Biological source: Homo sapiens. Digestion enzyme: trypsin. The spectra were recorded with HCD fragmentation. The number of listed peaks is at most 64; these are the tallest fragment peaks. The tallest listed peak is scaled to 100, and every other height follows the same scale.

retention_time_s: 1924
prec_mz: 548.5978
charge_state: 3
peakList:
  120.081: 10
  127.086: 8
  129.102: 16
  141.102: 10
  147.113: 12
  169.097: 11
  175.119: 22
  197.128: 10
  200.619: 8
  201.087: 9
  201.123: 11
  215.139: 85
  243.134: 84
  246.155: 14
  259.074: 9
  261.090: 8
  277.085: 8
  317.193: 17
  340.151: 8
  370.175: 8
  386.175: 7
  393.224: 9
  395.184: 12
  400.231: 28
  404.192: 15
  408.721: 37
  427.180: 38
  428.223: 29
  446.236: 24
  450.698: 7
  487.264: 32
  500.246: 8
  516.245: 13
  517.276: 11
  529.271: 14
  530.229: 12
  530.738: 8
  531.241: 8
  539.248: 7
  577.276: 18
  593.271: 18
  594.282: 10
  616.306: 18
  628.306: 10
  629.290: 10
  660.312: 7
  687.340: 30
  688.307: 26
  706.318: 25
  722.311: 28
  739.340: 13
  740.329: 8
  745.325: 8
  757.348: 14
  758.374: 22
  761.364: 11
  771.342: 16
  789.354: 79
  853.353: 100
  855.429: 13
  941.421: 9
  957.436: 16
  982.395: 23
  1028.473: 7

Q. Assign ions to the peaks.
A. 175.12 -> y1 | 400.23 -> y4 | 200.62 -> y4^2 | 487.26 -> y5 | 616.31 -> y6 | 687.34 -> y7 | 758.37 -> y8 | 855.43 -> y9 | 428.22 -> y9^2 | 688.31 -> b5 | 789.35 -> b6 | 395.18 -> b6^2 | 957.44 -> b8 | 1028.47 -> b9 | 771.34 -> b6-H2O | 386.18 -> b6-H2O^2 | 660.31 -> a5

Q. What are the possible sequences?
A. {"RSWEETPAAESPAGR": "near certain"}

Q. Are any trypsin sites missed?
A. Cleavage was missed after R1, for a total of 1.

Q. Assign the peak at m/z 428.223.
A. m/z 428.223 corresponds to y9^2, i.e. the last 9 residues (PAAESPAGR), charge 2+.

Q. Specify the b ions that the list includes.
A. b5, b6, b8 and b9.